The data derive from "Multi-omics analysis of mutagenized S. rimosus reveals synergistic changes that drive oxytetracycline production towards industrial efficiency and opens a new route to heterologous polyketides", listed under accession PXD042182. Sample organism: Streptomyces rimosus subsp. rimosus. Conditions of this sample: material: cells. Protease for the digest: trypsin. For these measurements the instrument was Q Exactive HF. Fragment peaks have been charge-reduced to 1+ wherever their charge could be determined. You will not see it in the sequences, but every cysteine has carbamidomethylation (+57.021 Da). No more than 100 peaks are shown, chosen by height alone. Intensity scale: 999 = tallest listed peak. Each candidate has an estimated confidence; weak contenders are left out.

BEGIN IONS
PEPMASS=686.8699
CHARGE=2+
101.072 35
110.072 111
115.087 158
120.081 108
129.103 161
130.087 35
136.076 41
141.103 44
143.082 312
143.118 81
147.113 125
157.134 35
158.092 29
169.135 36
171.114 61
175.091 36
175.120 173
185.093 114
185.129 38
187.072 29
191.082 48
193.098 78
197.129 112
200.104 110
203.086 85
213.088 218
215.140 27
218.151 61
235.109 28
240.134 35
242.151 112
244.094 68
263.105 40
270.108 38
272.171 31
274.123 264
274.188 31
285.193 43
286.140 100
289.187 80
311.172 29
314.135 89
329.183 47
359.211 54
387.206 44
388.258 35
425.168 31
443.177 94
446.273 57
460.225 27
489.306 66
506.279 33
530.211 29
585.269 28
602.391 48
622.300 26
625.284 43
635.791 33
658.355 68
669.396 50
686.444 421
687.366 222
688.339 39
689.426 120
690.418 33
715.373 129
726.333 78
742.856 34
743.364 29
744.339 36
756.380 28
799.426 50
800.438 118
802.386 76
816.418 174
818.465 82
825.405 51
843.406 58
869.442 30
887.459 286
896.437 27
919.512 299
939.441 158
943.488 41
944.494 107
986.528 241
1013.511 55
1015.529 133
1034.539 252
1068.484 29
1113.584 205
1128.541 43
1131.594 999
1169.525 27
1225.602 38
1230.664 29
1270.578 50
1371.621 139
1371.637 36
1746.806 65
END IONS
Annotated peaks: y1 +K = 147.11, y2 +A = 218.15, y3 +A = 289.19, y4 +V = 388.26, y5 +T = 489.31, y6 +L = 602.39, y7 +S = 689.43, y8 +E = 818.47, y9 +T = 919.51, y10 +D = 1034.54, y11 +P = 1131.59, y12 +V = 1230.66, b2 +AA = 143.08, b3 +V = 242.15, y1-H2O = 129.10, y1-NH3 = 130.09, y11-H2O = 1113.58, a2 = 115.09, PDT internal = 314.14, PDTE internal = 443.18, PDTES internal = 530.21
Peptide call: AAVPDTESLTVAAK
Match probability: 99%
Chemical formula: C59H101N15O22
Theoretical neutral mass: 1371.7246 Da
Mass error: +0.5 ppm
Measured neutral mass: 1371.725 Da